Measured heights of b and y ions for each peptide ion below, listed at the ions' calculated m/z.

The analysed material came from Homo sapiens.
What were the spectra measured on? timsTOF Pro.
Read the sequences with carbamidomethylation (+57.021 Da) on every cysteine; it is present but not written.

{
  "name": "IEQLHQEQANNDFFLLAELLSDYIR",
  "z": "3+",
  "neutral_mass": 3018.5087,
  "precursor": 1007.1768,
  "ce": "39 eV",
  "mz_values": [451.2664, 566.2933, 653.3127, 653.3253, 710.8262, 766.4094, 784.3604, 857.8947, 878.4366, 879.4935, 914.4366, 970.9787, 1006.4952, 1006.4973, 1007.5176, 1008.5360, 1071.0186, 1079.5731, 1127.5605, 1184.1027, 1191.5753, 1192.6572, 1227.6187, 1285.1321, 1305.7413, 1366.6638],
  "intensity_values": [0.765, 0.748, 0.782, 0.706, 1.000, 0.916, 0.773, 0.487, 0.462, 0.386, 0.672, 0.908, 0.479, 0.891, 0.420, 0.857, 0.605, 0.664, 0.866, 0.177, 0.681, 0.613, 0.546, 0.227, 0.571, 0.739],
  "annotation": ["y3", "y4", "b11²⁺", "y5", "b12²⁺", "y6", "b13²⁺", "b14²⁺", "b7", "y7", "b15²⁺", "b16²⁺", "b8", "b17²⁺", "y17²⁺", "y8", "b18²⁺", "y9", "b19²⁺", "b20²⁺", "b10", "y10", "b21²⁺", "b22²⁺", "y11", "b23²⁺"]
}

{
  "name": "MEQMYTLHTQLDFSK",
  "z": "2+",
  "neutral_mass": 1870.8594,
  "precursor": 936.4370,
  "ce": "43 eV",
  "mz_values": [381.2133, 389.1489, 496.2402, 520.1894, 609.3243, 737.3828, 784.3004, 838.4305, 897.3845, 975.4894, 1034.4434, 1088.5735, 1189.6212, 1263.5497, 1352.6844],
  "intensity_values": [0.772, 1.000, 0.653, 0.297, 0.099, 0.555, 0.881, 0.584, 0.594, 0.990, 0.356, 0.475, 0.198, 0.564, 0.099],
  "annotation": ["y3", "b3", "y4", "b4", "y5", "y6", "b6", "y7", "b7", "y8", "b8", "y9", "y10", "b10", "y11"]
}

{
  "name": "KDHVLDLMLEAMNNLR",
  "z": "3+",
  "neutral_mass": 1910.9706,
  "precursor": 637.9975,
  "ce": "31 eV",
  "mz_values": [480.2565, 516.2889, 597.8130, 633.3315, 647.3293, 698.8518, 708.3675, 718.3665, 821.4516, 847.4091, 952.4921, 960.4931, 1065.5762, 1091.5336],
  "intensity_values": [0.500, 0.782, 1.000, 0.548, 0.508, 0.677, 0.693, 0.355, 0.331, 0.661, 0.557, 0.847, 0.573, 0.984],
  "annotation": ["b4", "y4", "b10²⁺", "b11²⁺", "y5", "b12²⁺", "b6", "y6", "b7", "y7", "b8", "y8", "b9", "y9"]
}

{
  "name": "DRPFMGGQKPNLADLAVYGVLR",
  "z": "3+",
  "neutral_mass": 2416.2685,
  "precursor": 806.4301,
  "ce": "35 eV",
  "mz_values": [557.7767, 607.3562, 647.2970, 706.4246, 764.3723, 777.4617, 820.9143, 856.4329, 889.3985, 890.5458, 951.5169, 1005.5728, 1017.4935, 1065.5437, 1073.5775, 1076.6099, 1303.7368],
  "intensity_values": [0.687, 0.391, 0.520, 0.441, 0.458, 0.425, 0.469, 1.000, 0.352, 0.240, 0.553, 0.291, 0.262, 0.313, 0.503, 0.844, 0.514],
  "annotation": ["b10²⁺", "y5", "b5", "y6", "b14²⁺", "y7", "b15²⁺", "b16²⁺", "b8", "y8", "y18²⁺", "y9", "b9", "b20²⁺", "y20²⁺", "y10", "y12"]
}

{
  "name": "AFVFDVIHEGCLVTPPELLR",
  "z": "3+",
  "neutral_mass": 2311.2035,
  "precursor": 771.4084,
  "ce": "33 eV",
  "mz_values": [318.1812, 362.7213, 401.2871, 413.2451, 580.2766, 627.3824, 638.2950, 679.3450, 724.4352, 760.8981, 792.4291, 794.8951, 817.4402, 825.4829, 843.4214, 924.4879, 924.5513, 929.4880, 998.0220, 1047.5563, 1058.5305, 1115.5520, 1121.0905, 1254.6875, 1275.5826, 1383.7301, 1388.6667],
  "intensity_values": [0.055, 0.583, 0.706, 0.896, 0.448, 0.981, 0.840, 0.436, 0.908, 0.601, 0.436, 0.497, 0.804, 0.908, 1.000, 0.466, 0.196, 0.135, 0.613, 0.773, 0.583, 0.417, 0.626, 0.331, 0.356, 0.294, 0.675],
  "annotation": ["b3", "y6²⁺", "y3", "y7²⁺", "b5", "y5", "b11²⁺", "b6", "y6", "y13²⁺", "b7", "b14²⁺", "y14²⁺", "y7", "b15²⁺", "y16²⁺", "y8", "b8", "y17²⁺", "y18²⁺", "b9", "b10", "y19²⁺", "y11", "b11", "y12", "b12"]
}

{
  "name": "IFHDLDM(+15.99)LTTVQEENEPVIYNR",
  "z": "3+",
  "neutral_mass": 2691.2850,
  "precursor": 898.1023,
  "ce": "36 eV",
  "mz_values": [381.2189, 452.2252, 565.3093, 567.2829, 626.3297, 631.8042, 761.4304, 780.3741, 890.4730, 1004.5160, 1102.5238, 1133.5586, 1262.6012, 1302.6399, 1430.6985],
  "intensity_values": [0.977, 0.893, 0.656, 1.000, 0.595, 0.878, 0.542, 0.542, 0.336, 0.466, 0.359, 0.382, 0.389, 0.076, 0.458],
  "annotation": ["y6²⁺", "y3", "y4", "y9²⁺", "b5", "y10²⁺", "y6", "b13²⁺", "y7", "y8", "b9", "y9", "y10", "b11", "b12"]
}

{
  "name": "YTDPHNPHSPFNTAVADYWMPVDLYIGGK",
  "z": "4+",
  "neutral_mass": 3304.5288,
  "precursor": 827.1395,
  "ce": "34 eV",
  "mz_values": [432.7449, 481.2713, 525.2254, 537.3031, 546.7916, 650.3872, 704.3074, 765.4141, 839.8840, 932.9161, 961.5353, 1014.4478, 1049.4435, 1092.5758, 1278.6552],
  "intensity_values": [0.546, 1.000, 0.102, 0.342, 0.668, 0.259, 0.600, 0.385, 0.639, 0.659, 0.571, 0.424, 0.332, 0.224, 0.249],
  "annotation": ["y8²⁺", "y9²⁺", "b9²⁺", "y5", "y10²⁺", "y6", "b12²⁺", "y7", "b15²⁺", "b17²⁺", "y9", "b18²⁺", "b9", "y10", "y11"]
}